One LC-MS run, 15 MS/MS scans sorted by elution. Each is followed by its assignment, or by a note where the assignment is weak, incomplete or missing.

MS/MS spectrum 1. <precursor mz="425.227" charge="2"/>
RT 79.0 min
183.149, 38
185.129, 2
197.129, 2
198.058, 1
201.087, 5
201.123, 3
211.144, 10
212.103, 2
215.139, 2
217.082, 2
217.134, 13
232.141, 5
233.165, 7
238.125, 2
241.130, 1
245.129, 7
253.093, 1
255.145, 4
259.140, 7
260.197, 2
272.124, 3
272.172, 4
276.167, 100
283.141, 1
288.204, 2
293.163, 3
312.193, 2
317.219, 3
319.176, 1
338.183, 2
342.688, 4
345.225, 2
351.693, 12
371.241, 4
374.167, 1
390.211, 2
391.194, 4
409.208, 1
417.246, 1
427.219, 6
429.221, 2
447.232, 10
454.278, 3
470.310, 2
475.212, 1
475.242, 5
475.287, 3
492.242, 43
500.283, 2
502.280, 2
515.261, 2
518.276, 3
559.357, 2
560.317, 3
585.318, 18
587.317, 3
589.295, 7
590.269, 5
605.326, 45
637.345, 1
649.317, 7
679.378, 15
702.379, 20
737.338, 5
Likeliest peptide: FIGDEIR - 0.40
Identified fragments:
y6 702.379
y6++ 351.693
y5 589.295
a2 233.165
y6-H2O++ 342.688
y2 288.204
y3 417.246

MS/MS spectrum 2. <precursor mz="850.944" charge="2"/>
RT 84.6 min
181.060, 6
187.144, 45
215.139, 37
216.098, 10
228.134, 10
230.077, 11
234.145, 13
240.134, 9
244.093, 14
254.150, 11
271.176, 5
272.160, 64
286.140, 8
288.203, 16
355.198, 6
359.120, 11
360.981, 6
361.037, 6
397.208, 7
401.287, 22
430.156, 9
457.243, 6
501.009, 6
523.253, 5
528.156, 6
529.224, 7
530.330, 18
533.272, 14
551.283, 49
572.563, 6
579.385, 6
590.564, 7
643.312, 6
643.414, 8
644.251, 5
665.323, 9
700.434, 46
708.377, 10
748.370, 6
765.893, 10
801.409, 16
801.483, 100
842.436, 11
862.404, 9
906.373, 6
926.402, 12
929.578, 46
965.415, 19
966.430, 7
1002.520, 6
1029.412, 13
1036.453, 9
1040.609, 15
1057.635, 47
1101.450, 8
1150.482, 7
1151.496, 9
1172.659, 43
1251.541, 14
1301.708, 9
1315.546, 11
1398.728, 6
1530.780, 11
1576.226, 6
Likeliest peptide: ANVDETDIGNVKLGQK - 0.15; alternatively ANVDEDTIGNVKLGQK - 0.10
Identified fragments for the leading candidate:
y11 1172.659
prec-NH3++ 842.436
y12 1301.708
b5 529.224
y13-H2O 1398.728

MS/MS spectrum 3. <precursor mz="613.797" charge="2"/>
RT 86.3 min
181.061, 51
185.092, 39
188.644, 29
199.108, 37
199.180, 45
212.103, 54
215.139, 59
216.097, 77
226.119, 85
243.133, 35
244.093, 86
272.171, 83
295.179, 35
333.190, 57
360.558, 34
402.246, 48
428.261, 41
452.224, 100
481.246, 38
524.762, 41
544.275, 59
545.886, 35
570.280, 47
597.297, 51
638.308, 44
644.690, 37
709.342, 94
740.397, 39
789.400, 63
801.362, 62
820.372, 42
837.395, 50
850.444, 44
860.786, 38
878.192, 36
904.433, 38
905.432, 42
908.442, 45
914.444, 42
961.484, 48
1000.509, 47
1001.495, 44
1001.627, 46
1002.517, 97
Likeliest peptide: SPQLM[Oxidation]TGYWK - 0.80
Identified fragments:
y6 801.362
y2 333.190
y9++ 570.280
y7-CH4SO 850.444
y7 914.444
b2 185.092
Apparently also in the isolation window: NEGVSPAGSHKPNTAVAQAWYNR, charge 4, m/z 614.30; its peaks: b2 244.093, y3 452.224, y4 638.308, y5 709.342, y6 837.395, y7 908.442

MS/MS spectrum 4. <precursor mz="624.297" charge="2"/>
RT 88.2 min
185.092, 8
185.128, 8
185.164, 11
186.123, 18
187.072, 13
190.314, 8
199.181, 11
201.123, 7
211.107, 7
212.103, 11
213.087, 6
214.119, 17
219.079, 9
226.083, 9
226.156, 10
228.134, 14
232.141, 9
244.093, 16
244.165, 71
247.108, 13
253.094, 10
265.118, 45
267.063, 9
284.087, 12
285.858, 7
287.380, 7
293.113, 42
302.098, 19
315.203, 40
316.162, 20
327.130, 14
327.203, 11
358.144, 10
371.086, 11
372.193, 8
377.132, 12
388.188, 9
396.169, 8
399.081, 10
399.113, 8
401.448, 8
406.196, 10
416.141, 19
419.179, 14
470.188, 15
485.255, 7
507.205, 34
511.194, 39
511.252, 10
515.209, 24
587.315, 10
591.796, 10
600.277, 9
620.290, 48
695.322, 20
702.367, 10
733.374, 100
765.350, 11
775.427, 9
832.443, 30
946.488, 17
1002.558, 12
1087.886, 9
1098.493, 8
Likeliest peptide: unidentified

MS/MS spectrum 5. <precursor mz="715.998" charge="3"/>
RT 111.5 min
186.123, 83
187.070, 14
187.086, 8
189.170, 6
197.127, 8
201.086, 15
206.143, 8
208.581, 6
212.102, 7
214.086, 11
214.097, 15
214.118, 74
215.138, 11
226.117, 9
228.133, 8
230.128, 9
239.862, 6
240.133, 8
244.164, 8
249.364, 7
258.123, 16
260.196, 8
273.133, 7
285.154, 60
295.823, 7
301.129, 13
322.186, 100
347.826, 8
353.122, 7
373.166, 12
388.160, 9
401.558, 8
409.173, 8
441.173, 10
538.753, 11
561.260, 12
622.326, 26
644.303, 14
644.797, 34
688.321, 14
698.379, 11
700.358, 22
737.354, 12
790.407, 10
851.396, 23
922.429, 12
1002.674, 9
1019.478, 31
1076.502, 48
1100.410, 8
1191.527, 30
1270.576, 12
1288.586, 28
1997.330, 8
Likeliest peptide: no peptide assigned

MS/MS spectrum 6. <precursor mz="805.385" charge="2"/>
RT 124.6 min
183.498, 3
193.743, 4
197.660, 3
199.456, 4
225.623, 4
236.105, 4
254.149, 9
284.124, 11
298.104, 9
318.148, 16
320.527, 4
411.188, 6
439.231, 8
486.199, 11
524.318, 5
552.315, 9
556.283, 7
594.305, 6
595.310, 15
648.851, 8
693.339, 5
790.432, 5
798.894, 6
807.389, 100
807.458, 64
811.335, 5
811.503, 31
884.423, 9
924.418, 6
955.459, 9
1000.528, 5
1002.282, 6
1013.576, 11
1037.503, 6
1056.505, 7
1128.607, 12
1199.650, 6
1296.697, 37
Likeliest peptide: none found

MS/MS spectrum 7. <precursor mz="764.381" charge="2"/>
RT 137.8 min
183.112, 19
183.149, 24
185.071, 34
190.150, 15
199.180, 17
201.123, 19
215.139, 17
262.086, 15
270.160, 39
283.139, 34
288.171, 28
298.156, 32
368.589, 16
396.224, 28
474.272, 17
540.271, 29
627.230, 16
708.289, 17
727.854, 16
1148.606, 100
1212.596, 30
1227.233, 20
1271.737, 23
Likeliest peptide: unassigned

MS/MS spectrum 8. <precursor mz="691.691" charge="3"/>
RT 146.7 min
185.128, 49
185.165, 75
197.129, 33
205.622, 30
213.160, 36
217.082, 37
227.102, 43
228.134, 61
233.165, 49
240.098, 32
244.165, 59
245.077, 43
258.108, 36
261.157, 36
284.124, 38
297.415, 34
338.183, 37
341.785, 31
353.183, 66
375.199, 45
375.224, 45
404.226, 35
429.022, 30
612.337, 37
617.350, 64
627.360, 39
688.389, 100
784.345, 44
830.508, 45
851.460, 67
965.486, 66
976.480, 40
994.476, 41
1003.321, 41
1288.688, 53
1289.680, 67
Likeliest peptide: unassigned

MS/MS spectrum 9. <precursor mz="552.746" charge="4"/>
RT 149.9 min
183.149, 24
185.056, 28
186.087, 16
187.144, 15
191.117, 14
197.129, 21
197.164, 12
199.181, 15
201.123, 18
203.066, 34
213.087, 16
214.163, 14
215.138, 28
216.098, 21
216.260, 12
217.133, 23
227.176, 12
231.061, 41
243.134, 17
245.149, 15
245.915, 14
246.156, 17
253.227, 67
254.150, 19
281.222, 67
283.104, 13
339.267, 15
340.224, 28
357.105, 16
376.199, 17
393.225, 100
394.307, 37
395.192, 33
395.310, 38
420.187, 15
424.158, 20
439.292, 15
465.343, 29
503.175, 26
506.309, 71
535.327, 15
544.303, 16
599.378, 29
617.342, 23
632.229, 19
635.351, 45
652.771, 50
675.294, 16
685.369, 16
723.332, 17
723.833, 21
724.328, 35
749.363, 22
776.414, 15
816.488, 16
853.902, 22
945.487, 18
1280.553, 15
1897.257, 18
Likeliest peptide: no reliable match

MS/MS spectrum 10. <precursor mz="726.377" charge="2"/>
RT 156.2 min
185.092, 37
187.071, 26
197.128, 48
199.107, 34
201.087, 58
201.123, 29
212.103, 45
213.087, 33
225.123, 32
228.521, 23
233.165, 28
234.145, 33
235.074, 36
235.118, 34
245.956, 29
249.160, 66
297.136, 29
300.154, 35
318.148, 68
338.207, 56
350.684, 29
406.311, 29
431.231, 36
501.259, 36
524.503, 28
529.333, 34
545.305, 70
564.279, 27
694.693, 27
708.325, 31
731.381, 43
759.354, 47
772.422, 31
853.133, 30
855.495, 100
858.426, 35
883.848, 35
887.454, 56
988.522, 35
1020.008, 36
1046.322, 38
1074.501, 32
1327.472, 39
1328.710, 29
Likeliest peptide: no reliable match
Several fragments fit a peptide of similar m/z: M[Oxidation]AVIELVDYAEAPSAAPVVSK, charge 3, m/z 726.04; its peaks: y2 234.145, b3 318.148, b4 431.231, y5 529.333, y9 855.495, b8 887.454

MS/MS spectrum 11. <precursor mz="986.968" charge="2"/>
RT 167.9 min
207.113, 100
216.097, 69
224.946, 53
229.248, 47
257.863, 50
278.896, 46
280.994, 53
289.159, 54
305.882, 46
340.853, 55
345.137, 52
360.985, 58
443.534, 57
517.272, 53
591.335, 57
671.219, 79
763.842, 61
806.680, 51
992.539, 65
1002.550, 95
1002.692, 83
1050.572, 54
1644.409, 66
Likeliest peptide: unassigned

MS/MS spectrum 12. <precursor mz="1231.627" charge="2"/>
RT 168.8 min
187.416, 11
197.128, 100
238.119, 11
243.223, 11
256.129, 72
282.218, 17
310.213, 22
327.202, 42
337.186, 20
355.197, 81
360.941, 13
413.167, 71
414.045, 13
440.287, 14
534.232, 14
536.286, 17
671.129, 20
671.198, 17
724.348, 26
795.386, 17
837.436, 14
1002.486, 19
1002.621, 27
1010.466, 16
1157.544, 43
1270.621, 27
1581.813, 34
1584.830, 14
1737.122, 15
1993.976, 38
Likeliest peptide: unassigned

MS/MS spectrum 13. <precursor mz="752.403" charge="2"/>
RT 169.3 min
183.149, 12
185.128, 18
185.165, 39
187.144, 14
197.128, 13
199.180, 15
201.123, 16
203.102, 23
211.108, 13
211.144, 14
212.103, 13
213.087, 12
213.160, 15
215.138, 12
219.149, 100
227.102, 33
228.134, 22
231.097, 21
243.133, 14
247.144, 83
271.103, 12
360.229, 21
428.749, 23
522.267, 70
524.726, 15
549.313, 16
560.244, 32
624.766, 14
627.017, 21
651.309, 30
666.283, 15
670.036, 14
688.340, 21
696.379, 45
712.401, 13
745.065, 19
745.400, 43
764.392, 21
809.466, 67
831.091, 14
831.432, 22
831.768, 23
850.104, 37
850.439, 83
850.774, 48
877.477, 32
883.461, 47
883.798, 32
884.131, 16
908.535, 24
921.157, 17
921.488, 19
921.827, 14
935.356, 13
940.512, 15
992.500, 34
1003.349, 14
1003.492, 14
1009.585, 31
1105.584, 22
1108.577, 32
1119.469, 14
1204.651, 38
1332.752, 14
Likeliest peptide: unidentified

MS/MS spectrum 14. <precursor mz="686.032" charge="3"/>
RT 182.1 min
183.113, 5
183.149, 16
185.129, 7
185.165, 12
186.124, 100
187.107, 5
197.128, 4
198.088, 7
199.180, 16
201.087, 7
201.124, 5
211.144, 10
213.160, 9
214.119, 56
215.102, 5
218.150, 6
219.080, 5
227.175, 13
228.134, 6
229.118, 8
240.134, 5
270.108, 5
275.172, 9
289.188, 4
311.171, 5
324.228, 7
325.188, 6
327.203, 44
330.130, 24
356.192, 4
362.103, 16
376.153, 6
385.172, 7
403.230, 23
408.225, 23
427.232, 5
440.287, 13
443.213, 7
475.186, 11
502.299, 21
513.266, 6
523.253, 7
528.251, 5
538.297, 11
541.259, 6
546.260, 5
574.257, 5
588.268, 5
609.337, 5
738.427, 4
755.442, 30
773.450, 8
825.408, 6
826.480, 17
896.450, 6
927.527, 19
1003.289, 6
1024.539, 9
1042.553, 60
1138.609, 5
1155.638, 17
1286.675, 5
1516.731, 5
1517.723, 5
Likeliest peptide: STVLM[Oxidation]LTAAFAEKELLM[Oxidation]R - 0.40
Identified fragments:
y6++ 403.230

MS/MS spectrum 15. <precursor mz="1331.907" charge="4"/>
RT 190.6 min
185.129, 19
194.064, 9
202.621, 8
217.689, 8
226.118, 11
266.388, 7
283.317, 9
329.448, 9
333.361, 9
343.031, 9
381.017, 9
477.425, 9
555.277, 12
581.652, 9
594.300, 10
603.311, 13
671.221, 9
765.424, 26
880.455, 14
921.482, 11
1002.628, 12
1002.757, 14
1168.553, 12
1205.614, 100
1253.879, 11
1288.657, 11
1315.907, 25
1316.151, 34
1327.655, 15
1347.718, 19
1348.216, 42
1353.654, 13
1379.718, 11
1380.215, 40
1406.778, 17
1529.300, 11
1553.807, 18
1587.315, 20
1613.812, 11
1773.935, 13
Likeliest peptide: no confident match

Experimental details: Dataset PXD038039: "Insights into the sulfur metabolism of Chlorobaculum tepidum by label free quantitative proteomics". The sample analysed here came from Chlorobaculum tepidum TLS. The sample: material: whole cell lysate; time: 40 hours post incubation. Proteolytic enzyme: trypsin. Fragmentation mode: HCD.